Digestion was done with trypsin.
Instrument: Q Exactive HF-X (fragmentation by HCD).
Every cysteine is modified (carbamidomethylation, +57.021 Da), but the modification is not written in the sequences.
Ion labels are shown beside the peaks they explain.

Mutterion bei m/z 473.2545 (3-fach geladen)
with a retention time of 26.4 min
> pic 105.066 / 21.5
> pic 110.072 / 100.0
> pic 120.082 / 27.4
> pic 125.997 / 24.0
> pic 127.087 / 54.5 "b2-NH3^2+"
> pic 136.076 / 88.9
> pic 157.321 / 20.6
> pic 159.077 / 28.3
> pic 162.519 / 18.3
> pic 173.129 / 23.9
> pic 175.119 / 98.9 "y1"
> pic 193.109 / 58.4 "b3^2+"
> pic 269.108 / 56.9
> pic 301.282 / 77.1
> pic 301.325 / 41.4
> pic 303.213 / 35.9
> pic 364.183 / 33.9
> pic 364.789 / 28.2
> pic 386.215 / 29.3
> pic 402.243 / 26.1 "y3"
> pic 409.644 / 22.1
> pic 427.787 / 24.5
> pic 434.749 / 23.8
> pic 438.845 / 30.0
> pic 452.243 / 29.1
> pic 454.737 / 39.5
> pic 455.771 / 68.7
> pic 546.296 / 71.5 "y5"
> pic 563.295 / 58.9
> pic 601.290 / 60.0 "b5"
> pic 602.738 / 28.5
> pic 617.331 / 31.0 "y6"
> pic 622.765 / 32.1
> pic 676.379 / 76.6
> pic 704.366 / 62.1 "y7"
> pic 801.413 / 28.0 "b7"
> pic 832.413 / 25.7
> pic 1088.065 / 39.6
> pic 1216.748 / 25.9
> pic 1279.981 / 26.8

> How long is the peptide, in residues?
13 residues in total.

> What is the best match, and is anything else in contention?
RLDESLSAGSVQR
Match confidence: secure, 99%